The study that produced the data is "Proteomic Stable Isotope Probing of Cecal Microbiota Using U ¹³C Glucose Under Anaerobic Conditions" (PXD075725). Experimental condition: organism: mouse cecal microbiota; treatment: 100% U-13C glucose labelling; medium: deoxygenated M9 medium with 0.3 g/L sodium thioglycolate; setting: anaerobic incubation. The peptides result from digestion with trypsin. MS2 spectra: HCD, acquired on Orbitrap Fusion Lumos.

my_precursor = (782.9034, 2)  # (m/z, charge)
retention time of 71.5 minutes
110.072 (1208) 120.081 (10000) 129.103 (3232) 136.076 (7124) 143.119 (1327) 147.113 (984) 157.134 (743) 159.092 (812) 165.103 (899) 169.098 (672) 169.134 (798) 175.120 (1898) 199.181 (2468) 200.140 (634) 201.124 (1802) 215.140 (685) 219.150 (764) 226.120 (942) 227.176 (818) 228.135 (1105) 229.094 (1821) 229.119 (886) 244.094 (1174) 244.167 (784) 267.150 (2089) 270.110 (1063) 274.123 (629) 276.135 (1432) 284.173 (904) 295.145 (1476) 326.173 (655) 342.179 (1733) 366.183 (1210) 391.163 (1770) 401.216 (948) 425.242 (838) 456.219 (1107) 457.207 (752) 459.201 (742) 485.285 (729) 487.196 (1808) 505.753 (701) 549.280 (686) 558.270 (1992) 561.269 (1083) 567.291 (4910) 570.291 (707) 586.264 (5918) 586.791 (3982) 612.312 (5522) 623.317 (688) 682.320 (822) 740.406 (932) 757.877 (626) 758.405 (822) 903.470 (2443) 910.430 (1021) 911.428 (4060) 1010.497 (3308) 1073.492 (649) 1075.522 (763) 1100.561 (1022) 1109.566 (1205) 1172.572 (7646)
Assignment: FFAVDNIESALNPK
Estimated confidence: strong, 90%
Other contenders: none
Mods: none | Molecular formula: C72H109N17O22 | Precursor mass error: -0.7 ppm | Matched intensity: 19%
Ions assigned: 147.113 -> y1, 244.167 -> y2, 758.405 -> y7, 1100.561 -> y10, 295.145 -> b2, 366.183 -> b3, 129.103 -> y1-H2O, 267.150 -> a2, 120.081 -> Imm-F
Likely interfering peptide: YEGHVPVEVVFQDINNLPGDYKPNPER, 4+, precursor 782.14. Ions: 175.120 -> y1, 401.216 -> y3, 487.196 -> b4, 586.264 -> b5, 612.312 -> y5, 740.406 -> y6, 903.470 -> y7, 911.428 -> b8, 1010.497 -> b9, 1075.522 -> y9, 1109.566 -> b10, 1172.572 -> y10